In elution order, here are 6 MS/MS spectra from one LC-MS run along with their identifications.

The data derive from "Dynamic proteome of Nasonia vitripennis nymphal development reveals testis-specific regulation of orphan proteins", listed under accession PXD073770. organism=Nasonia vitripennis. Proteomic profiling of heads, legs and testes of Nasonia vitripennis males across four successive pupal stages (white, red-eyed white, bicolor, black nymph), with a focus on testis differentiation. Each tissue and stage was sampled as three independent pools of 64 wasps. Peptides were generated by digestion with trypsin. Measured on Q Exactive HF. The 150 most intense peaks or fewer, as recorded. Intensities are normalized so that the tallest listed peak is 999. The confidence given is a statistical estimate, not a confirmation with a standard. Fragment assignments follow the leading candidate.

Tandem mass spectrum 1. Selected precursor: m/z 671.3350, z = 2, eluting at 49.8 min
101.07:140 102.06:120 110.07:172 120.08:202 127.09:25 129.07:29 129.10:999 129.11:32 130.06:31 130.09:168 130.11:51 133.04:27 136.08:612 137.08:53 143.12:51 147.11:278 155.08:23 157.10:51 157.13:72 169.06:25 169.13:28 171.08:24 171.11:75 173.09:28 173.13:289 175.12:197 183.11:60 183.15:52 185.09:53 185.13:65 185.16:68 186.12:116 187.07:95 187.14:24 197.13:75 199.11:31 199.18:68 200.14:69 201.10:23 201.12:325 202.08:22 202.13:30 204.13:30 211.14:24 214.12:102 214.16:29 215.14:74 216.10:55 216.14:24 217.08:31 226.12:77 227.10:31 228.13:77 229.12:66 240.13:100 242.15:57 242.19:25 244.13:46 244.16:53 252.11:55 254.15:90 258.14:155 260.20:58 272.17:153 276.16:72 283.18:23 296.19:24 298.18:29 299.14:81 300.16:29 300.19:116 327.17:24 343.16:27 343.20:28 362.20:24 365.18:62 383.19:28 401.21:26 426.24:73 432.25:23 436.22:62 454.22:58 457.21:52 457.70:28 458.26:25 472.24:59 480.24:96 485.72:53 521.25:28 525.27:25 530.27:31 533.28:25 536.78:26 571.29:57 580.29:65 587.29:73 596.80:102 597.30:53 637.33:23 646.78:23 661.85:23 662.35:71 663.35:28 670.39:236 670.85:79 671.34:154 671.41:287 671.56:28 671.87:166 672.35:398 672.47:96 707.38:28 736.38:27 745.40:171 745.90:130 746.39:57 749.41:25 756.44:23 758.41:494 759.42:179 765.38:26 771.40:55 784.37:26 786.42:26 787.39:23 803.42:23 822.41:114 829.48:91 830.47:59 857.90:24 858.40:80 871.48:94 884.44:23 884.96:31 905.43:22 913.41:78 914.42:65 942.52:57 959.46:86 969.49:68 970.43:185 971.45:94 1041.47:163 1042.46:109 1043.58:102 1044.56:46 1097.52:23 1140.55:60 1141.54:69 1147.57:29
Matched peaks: 175.12 y(1) +R; 272.17 y(2) +P; 401.21 y(3) +E; 587.29 y(4) +W; 913.41 y(7) +PND; 457.21 y(7)^2+; 970.43 y(8) +G; 485.72 y(8)^2+; 1041.47 y(9) +A; 1140.55 y(10) +V; 201.12 b(2) +TV; 300.19 b(3) +V; 183.11 b(2)-H2O; 173.13 a(2); 102.06 E immonium; 129.11 R immonium; 202.13 b(2) M+1; 914.42 y(7) M+1; 1141.54 y(10) M+1
Top candidate: TVVAGPNDWEPR via the M+1 peak
Reliability: 99%
Mods: none
Species: Nasonia vitripennis
Order not shown by the fragments: T1-V2, P6-D8

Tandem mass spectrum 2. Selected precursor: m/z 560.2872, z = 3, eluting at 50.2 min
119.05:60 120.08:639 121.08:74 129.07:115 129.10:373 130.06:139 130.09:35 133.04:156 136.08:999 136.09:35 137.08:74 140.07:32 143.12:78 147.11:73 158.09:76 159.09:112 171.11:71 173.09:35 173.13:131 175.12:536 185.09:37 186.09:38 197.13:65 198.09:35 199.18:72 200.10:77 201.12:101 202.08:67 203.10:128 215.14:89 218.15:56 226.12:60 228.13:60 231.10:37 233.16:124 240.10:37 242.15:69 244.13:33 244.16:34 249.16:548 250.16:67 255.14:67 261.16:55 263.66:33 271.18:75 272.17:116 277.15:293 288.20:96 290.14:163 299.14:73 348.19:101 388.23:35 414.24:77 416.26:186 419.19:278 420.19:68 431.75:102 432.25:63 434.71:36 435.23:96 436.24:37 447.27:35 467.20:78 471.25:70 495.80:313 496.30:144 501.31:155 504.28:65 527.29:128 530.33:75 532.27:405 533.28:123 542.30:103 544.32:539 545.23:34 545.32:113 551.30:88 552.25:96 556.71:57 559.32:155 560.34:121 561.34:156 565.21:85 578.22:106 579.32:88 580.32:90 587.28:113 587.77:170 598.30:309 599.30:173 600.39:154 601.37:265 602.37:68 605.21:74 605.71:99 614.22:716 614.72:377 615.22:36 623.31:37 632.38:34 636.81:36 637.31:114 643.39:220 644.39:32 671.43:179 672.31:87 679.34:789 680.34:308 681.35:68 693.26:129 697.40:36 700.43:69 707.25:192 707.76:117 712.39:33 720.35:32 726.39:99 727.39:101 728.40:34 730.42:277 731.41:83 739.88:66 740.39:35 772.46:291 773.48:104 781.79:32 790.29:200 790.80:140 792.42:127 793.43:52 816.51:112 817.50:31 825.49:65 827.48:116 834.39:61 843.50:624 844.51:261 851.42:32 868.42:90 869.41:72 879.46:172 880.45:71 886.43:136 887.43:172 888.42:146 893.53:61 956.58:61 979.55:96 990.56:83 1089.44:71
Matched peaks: 175.12 y(1) +R; 290.14 y(2) +D; 419.19 y(3) +E; 532.27 y(4) +I; 679.34 y(5) +F; 792.42 y(6) +L; 879.46 y(7) +S; 244.13 b(2) +DK; 471.25 b(4) +QV; 542.30 b(5) +A; 886.43 b(8) +EQS; 158.09 y(1)-NH3; 226.12 b(2)-H2O; 868.42 b(8)-H2O; 434.71 b(8)-H2O^2+; 348.19 SLF internal; 120.08 F immonium; 121.08 F immonium M+1; 420.19 y(3) M+1; 533.28 y(4) M+1; 680.34 y(5) M+1; 681.35 y(5) M+2; 887.43 b(8) M+1; 888.42 b(8) M+2
Top candidate: DKQVAEQSLFIEDR via the M+1 peak
Reliability: 99%
Mods: none
Species: Nasonia vitripennis
Order not shown by the fragments: D1-K2, Q3-V4, E6-Q7

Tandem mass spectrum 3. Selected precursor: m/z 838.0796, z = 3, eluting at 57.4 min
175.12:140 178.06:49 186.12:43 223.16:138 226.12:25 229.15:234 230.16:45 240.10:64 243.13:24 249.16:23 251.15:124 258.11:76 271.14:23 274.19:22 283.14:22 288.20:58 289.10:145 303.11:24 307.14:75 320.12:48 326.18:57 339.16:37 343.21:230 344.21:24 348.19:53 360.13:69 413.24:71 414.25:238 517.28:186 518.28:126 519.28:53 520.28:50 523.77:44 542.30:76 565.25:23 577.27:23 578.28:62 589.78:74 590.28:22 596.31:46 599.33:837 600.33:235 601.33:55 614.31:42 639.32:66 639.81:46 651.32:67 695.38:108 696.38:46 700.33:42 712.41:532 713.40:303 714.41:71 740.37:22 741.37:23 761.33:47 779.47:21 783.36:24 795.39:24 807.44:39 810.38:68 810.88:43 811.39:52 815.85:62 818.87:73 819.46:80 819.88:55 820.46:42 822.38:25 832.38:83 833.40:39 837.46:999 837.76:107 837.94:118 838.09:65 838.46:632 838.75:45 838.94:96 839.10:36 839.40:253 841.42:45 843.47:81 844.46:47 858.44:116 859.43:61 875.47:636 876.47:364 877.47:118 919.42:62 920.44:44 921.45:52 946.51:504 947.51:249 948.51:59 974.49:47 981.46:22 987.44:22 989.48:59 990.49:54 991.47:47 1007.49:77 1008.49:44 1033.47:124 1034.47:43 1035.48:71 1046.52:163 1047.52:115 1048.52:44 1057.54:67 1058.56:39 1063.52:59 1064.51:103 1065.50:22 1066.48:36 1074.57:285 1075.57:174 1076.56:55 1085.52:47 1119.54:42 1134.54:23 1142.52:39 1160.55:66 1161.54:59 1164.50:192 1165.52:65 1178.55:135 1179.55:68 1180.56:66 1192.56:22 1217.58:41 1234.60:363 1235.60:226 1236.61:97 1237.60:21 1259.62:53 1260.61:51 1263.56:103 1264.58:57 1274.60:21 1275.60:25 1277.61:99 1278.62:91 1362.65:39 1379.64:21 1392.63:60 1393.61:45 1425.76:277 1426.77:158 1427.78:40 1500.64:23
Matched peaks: 175.12 y(1) +R; 343.21 y(3) +PA; 414.25 y(4) +A; 542.30 y(5) +Q; 599.33 y(6) +G; 712.41 y(7) +L; 875.47 y(8) +Y; 946.51 y(9) +A; 1074.57 y(10) +Q; 1234.60 y(11) +C(+57.02); 258.11 b(2) +EQ; 614.31 b(5) +VKE; 1007.49 b(8) +VYM; 1064.51 b(9) +G; 1178.55 b(10) +N; 589.78 b(10)^2+; 1277.61 b(11) +V; 639.32 b(11)^2+; 783.36 b(13)^2+ +C(+57.02)Q; 818.87 b(14)^2+ +A; 326.18 y(3)-NH3; 1057.54 y(10)-NH3; 1217.58 y(11)-NH3; 240.10 b(2)-H2O; 339.16 b(3)-H2O; 596.31 b(5)-H2O; 695.38 b(6)-H2O; 348.19 b(6)-H2O^2+; 858.44 b(7)-H2O; 989.48 b(8)-H2O; 1160.55 b(10)-H2O; 271.14 GNV internal; 289.10 C(+57.02)Q internal; 303.11 MGN internal; 360.13 C(+57.02)QA internal; 344.21 y(3) M+1; 590.28 b(10)^2+ M+1; 600.33 y(6) M+1; 601.33 y(6) M+2; 639.81 b(11)^2+ M+1; 696.38 b(6)-H2O M+1; 859.43 b(7)-H2O M+1; 876.47 y(8) M+1; 877.47 y(8) M+2; 947.51 y(9) M+1; 1008.49 b(8) M+1; 1065.50 b(9) M+1; 1075.57 y(10) M+1; 1179.55 b(10) M+1; 1180.56 b(10) M+2; 1235.60 y(11) M+1; 1278.62 b(11) M+1
Top candidate: EQVKEVYMGNVC(+57.02)QAYLGQAPAR via the M+1 peak
Reliability: 99%
Mods: carbamidomethylation on C12
Species: Nasonia vitripennis
Order not shown by the fragments: E1-Q2, V3-E5, V6-M8, P20-A21

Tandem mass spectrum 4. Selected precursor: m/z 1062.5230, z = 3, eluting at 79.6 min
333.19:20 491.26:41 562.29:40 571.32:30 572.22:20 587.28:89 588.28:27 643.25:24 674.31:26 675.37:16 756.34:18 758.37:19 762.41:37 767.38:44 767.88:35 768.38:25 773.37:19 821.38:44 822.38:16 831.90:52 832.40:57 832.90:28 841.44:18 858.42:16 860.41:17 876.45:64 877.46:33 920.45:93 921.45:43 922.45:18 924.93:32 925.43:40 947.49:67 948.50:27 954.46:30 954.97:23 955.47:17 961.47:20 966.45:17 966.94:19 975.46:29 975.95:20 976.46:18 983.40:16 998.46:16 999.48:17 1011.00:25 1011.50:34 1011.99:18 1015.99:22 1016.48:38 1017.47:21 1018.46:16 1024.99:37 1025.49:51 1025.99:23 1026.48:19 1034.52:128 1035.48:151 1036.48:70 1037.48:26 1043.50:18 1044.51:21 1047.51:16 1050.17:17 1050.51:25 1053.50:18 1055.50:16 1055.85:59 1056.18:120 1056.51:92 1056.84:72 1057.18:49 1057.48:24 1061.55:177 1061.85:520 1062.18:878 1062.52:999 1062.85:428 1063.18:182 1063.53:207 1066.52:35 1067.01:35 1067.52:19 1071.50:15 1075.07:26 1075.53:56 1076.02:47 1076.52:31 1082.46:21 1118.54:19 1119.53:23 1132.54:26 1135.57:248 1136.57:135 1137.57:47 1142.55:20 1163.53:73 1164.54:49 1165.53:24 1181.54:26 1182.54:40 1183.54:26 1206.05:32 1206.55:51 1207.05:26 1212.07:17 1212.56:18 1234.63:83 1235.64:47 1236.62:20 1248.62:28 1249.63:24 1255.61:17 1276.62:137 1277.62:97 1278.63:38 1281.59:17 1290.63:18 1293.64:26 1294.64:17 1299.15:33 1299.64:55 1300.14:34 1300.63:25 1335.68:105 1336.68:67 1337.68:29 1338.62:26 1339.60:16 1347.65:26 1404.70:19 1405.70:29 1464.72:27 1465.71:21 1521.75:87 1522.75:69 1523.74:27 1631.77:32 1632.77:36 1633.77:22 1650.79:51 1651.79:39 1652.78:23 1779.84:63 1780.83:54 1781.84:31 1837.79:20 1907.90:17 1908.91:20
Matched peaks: 333.19 y(3) +GTR; 491.26 y(5) +SA; 562.29 y(6) +A; 675.37 y(7) +L; 762.41 y(8) +S; 876.45 y(9) +N; 947.49 y(10) +A; 1034.52 y(11) +S; 1135.57 y(12) +T; 1234.63 y(13) +V; 1335.68 y(14) +T; 1464.72 y(15) +E; 1521.75 y(16) +G; 1650.79 y(17) +E; 1779.84 y(18) +E; 1907.90 y(19) +K; 954.46 y(19)^2+; 1011.00 y(20)^2+ +L; 1132.54 y(22)^2+ +DQ; 1255.61 y(24)^2+ +FV; 1299.15 y(25)^2+ +S; 587.28 b(5); 674.31 b(6) +S; 821.38 b(7) +F; 920.45 b(8) +V; 1035.48 b(9) +D; 1163.53 b(10) +Q; 1276.62 b(11) +L; 1404.70 b(12) +K; 767.38 b(13)^2+ +E; 831.90 b(14)^2+ +E; 860.41 b(15)^2+ +G; 924.93 b(16)^2+ +E; 975.46 b(17)^2+ +T; 1024.99 b(18)^2+ +V; 1118.54 y(12)-NH3; 1632.77 y(17)-H2O; 1290.63 y(25)-NH3^2+; 1347.65 y(26)-H2O^2+; 758.37 b(13)-H2O^2+; 966.45 b(17)-H2O^2+; 1015.99 b(18)-H2O^2+; 1016.48 b(18)-NH3^2+; 1066.52 b(19)-H2O^2+; 1338.62 b(25)-NH3^2+; 1248.62 a(11); 1055.85 prec-H2O^3+; 1061.85 prec^3+; 588.28 b(5) M+1; 767.88 b(13)^2+ M+1; 768.38 b(13)^2+ M+2; 822.38 b(7) M+1; 832.40 b(14)^2+ M+1; 832.90 b(14)^2+ M+2; 877.46 y(9) M+1; 921.45 b(8) M+1; 925.43 b(16)^2+ M+1; 948.50 y(10) M+1; 954.97 y(19)^2+ M+1; 955.47 y(19)^2+ M+2; 1011.50 y(20)^2+ M+1; 1025.49 b(18)^2+ M+1; 1025.99 b(18)^2+ M+2; 1026.48 b(18)^2+ M+3; 1036.48 b(9) M+1; 1037.48 b(9) M+2; 1056.18 prec-H2O^3+ M+1; 1056.51 prec-H2O^3+ M+2; 1056.84 prec-H2O^3+ M+3; 1062.18 prec^3+ M+1; 1062.52 prec^3+ M+2; 1062.85 prec^3+ M+3; 1067.01 b(19)-H2O^2+ M+1; 1067.52 b(19)-H2O^2+ M+2; 1136.57 y(12) M+1; 1137.57 y(12) M+2; 1164.54 b(10) M+1; 1165.53 b(10) M+2; 1235.64 y(13) M+1; 1249.63 a(11) M+1; 1277.62 b(11) M+1; 1278.63 b(11) M+2; 1299.64 y(25)^2+ M+1; 1300.14 y(25)^2+ M+2; 1300.63 y(25)^2+ M+3; 1336.68 y(14) M+1; 1337.68 y(14) M+2; 1405.70 b(12) M+1; 1522.75 y(16) M+1; 1523.74 y(16) M+2; 1633.77 y(17)-H2O M+1; 1651.79 y(17) M+1; 1652.78 y(17) M+2; 1780.83 y(18) M+1; 1781.84 y(18) M+2; 1908.91 y(19) M+1
Top candidate: SRDIDSFVDQLKEEGETVTSANSLASAGTR via the M+2 peak
Reliability: 99%
Mods: none
Species: Nasonia vitripennis
Order not shown by the fragments: S1-D5, S26-A27, G28-R30

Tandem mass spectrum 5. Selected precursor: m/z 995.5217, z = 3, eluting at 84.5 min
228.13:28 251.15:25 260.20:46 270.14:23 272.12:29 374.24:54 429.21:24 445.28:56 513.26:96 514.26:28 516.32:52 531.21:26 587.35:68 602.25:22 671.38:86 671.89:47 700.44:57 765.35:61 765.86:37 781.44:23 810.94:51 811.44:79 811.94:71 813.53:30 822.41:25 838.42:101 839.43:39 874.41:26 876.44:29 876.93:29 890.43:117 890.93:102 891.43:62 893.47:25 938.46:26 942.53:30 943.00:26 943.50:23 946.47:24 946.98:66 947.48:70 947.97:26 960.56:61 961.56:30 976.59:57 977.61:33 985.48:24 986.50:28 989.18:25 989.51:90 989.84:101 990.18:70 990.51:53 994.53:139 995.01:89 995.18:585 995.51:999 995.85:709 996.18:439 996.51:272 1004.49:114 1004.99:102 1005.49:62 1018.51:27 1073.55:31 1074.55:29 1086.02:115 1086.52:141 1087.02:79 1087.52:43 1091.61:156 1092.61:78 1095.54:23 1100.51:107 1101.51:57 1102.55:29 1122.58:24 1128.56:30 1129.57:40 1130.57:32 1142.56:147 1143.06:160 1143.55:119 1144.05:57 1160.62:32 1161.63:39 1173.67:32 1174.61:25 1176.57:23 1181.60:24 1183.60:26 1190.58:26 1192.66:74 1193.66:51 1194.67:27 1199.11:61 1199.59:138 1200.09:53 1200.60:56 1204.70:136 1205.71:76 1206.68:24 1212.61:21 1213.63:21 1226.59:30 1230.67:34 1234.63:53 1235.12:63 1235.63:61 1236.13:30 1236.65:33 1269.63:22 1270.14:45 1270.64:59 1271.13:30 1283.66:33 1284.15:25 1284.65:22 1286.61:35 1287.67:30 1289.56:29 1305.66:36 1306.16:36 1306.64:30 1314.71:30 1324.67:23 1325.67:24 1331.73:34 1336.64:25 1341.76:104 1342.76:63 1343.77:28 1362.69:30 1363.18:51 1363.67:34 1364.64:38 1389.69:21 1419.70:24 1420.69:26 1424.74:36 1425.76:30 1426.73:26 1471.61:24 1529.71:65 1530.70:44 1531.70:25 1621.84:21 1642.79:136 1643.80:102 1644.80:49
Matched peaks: 260.20 y(2) +LK; 374.24 y(3) +N; 445.28 y(4) +A; 516.32 y(5) +A; 587.35 y(6) +A; 700.44 y(7) +I; 813.53 y(8) +I; 976.59 y(9) +Y; 1091.61 y(10) +D; 1204.70 y(11) +L; 1341.76 y(12) +H; 671.38 y(12)^2+; 942.53 y(17)^2+; 1073.55 y(19)^2+ +FD; 513.26 b(4); 838.42 b(7) +PLD; 985.48 b(8) +F; 1100.51 b(9) +D; 1199.59 b(10) +V; 1286.61 b(11) +S; 1529.71 b(13) +NE; 765.35 b(13)^2+; 1642.79 b(14) +L; 890.43 b(15)^2+ +H; 946.98 b(16)^2+ +L; 1004.49 b(17)^2+ +D; 1086.02 b(18)^2+ +Y; 1142.56 b(19)^2+ +I; 1199.11 b(20)^2+ +I; 1234.63 b(21)^2+ +A; 1270.14 b(22)^2+ +A; 1305.66 b(23)^2+ +A; 1362.69 b(24)^2+ +N; 1122.58 y(20)-NH3^2+; 1325.67 y(24)-NH3^2+; 1181.60 b(10)-H2O; 938.46 b(16)-NH3^2+; 1190.58 b(20)-NH3^2+; 989.18 prec-H2O^3+; 989.51 prec-NH3^3+; 995.18 prec^3+; 228.13 NL internal; 251.15 LH internal; 514.26 b(4) M+1; 671.89 y(12)^2+ M+1; 765.86 b(13)^2+ M+1; 839.43 b(7) M+1; 890.93 b(15)^2+ M+1; 891.43 b(15)^2+ M+2; 947.48 b(16)^2+ M+1; 989.84 prec-NH3^3+ M+1; 990.18 prec-NH3^3+ M+2; 990.51 prec-NH3^3+ M+3; 995.51 prec^3+ M+1; 995.85 prec^3+ M+2; 996.18 prec^3+ M+3; 1004.99 b(17)^2+ M+1; 1005.49 b(17)^2+ M+2; 1086.52 b(18)^2+ M+1; 1087.02 b(18)^2+ M+2; 1087.52 b(18)^2+ M+3; 1092.61 y(10) M+1; 1101.51 b(9) M+1; 1143.06 b(19)^2+ M+1; 1200.60 b(10) M+1; 1205.71 y(11) M+1; 1235.12 b(21)^2+ M+1; 1235.63 b(21)^2+ M+2; 1236.13 b(21)^2+ M+3; 1270.64 b(22)^2+ M+1; 1271.13 b(22)^2+ M+2; 1306.16 b(23)^2+ M+1; 1342.76 y(12) M+1; 1343.77 y(12) M+2; 1530.70 b(13) M+1; 1531.70 b(13) M+2; 1643.80 b(14) M+1; 1644.80 b(14) M+2
Top candidate: RC(+57.02)PVPLDFDVSNELHLDYIIAAANLK via the M+1 peak
Reliability: 99%
Mods: carbamidomethylation on C2
Species: Nasonia vitripennis
Order not shown by the fragments: R1-V4, P5-D7, N12-E13, L25-K26

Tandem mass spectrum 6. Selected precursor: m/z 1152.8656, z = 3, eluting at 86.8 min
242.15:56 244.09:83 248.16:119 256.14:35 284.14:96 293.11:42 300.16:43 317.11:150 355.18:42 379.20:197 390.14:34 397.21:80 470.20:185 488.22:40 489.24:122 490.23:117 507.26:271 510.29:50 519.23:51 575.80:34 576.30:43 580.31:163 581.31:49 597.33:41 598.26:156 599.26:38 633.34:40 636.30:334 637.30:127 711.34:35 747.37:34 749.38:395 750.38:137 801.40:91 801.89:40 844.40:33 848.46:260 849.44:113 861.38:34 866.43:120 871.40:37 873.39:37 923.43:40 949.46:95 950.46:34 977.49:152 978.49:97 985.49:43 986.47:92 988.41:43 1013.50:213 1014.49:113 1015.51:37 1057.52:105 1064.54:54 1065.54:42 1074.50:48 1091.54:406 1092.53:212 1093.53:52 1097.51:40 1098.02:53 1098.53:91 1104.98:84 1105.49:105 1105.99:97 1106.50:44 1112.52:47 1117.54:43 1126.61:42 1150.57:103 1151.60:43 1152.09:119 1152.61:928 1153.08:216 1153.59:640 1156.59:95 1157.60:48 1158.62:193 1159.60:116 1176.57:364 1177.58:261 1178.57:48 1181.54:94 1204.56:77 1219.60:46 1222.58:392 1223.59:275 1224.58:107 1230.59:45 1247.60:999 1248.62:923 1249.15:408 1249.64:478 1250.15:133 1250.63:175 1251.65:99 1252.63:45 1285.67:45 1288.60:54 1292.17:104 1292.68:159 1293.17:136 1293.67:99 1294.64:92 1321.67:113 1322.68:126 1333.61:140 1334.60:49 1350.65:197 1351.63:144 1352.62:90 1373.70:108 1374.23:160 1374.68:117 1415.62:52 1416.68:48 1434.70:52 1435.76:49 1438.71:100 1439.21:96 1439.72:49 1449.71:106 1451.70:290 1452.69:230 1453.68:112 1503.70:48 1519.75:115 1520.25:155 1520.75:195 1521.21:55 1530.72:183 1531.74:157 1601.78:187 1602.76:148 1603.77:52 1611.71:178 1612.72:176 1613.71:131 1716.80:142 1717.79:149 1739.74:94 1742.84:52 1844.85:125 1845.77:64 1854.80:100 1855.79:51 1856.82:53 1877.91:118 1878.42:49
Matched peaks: 248.16 y(2) +TK; 379.20 y(3) +M; 507.26 y(4) +Q; 636.30 y(5) +E; 749.38 y(6) +L; 848.46 y(7) +V; 977.49 y(8) +E; 489.24 y(8)^2+; 1091.54 y(9) +N; 1222.58 y(10) +M; 1350.65 y(11) +Q; 1451.70 y(12) +T; 1611.71 y(13) +C(+57.02); 1739.74 y(14) +Q; 1854.80 y(15) +D; 1104.98 y(18)^2+ +PWA; 317.11 b(3) +SND; 866.43 b(8); 1013.50 b(9) +F; 1176.57 b(10) +Y; 1247.60 b(11) +A; 1530.72 b(13) +PW; 1601.78 b(14) +A; 801.40 b(14)^2+; 1716.80 b(15) +D; 1844.85 b(16) +Q; 490.23 y(4)-NH3; 1074.50 y(9)-NH3; 1204.56 y(10)-H2O; 1333.61 y(11)-NH3; 861.38 y(14)-H2O^2+; 599.26 b(6)-NH3; 1230.59 b(11)-NH3; 244.09 DQ internal; 256.14 PW-CO internal; 284.14 PW internal; 355.18 APW internal; 390.14 QC(+57.02)T internal; 470.20 PWAD internal; 519.23 HFYA internal; 598.26 PWADQ internal; 637.30 y(5) M+1; 750.38 y(6) M+1; 978.49 y(8) M+1; 1092.53 y(9) M+1; 1093.53 y(9) M+2; 1105.49 y(18)^2+ M+1; 1105.99 y(18)^2+ M+2; 1177.58 b(10) M+1; 1178.57 b(10) M+2; 1223.59 y(10) M+1; 1224.58 y(10) M+2; 1334.60 y(11)-NH3 M+1; 1612.72 y(13) M+1; 1613.71 y(13) M+2; 1717.79 b(15) M+1; 1855.79 y(15) M+1
Top candidate: SNDLSVIHFYAPWADQC(+57.02)TQMNEVLEQMTK via the M+1 peak
Reliability: 99%
Mods: carbamidomethylation on C17
Species: Nasonia vitripennis
Order not shown by the fragments: S1-D3, L4-H8, P12-W13, T28-K29